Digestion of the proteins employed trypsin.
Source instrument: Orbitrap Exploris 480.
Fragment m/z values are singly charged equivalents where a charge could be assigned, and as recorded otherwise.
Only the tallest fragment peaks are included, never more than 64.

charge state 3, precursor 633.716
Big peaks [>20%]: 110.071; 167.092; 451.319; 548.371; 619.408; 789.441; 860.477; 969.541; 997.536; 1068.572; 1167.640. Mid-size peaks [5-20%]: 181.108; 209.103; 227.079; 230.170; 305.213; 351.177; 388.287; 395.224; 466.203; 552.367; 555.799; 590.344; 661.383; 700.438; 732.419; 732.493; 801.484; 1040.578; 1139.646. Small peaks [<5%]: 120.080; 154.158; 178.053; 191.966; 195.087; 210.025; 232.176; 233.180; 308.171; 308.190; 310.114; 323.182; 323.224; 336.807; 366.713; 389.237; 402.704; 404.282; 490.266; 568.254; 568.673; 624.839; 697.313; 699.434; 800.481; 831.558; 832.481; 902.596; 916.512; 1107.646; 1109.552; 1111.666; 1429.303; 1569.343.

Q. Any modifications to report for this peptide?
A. Yes, it is modified: a TMTpro tag on the N-terminus and a TMTpro tag on K14.

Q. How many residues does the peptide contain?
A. 14 residues long.

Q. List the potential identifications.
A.
1. [+304.2071]-VADAAGAHAVIAPK[+304.2071] [0.99]

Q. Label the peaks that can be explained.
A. imm H (110.071), internal AH-CO (181.108), internal AH (209.103), intact tag (305.213), internal HAV (308.171), b1 (404.282), y1 (451.319), b8-H2O++ (490.266), y2 (548.371), b3 (590.344), y3 (619.408), b4 (661.383), b5 (732.419), y4 (732.493), b6 (789.441), y5 (831.558), a7 (832.481), b7 (860.477), y6 (902.596), a8 (969.541), b8 (997.536), a9 (1040.578), b9 (1068.572), a10 (1139.646), b10 (1167.640)

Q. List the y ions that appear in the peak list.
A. y1, y2, y3, y4, y5 and y6.

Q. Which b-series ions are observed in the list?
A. b1, b3, b4, b5, b6, b7, b8, b9 and b10.

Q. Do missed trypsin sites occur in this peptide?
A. The peptide contains none.

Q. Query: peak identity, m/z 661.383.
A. The ion b4 gives the peak at m/z 661.383; it corresponds to the first 4 residues (VADA), charge 1+.